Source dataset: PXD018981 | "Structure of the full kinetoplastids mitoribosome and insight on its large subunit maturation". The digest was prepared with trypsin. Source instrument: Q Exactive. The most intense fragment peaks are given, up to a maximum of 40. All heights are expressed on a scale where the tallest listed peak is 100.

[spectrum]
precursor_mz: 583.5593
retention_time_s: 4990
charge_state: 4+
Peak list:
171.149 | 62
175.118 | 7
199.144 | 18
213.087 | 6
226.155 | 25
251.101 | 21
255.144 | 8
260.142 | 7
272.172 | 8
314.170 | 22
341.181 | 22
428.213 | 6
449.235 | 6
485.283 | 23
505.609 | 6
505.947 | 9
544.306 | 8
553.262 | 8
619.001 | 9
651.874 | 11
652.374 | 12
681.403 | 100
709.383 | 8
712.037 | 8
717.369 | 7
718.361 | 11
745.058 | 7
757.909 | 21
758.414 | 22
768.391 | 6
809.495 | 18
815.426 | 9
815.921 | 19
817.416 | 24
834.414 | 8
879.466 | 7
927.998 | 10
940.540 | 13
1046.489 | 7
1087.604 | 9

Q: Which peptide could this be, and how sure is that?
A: VVDYPKDPDSKFMKPVNVPR [99%]

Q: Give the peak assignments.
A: a2 at 171.149 | y1 at 175.118 | b2 at 199.144 | internal-DP at 213.087 | internal-PK at 226.155 | y2-NH3 at 255.144 | internal-MK at 260.142 | y2 at 272.172 | b3 at 314.170 | internal-PKD at 341.181 | internal-PDSK at 428.213 | y4 at 485.283 | y13+++ at 505.609 | y13+++ M+1 at 505.947 | y9++ at 544.306 | internal-PKDPD at 553.262 | y16+++ at 619.001 | y11++ at 651.874 | y11++ M+1 at 652.374 | y6 at 681.403 | y12++ at 709.383 | y13++ at 757.909 | y13++ M+1 at 758.414 | y7 at 809.495 | y14++ at 815.426 | b7 at 817.416 | y15++ at 879.466 | y16++ at 927.998 | y8 at 940.540 | y9 at 1087.604

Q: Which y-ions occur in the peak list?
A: y1, y2, y4, y6, y7, y8, y9, y11, y12, y13, y14, y15 and y16.

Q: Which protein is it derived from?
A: Uncharacterized protein (C4B63_84g174c, A0A2V2UYH1, Trypanosoma cruzi), residues 107 to 126 (not unique: other genes encoding it, 2).

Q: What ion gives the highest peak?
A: That's y6 at m/z 681.403, in other words the last 6 residues (PVNVPR), charge 1+.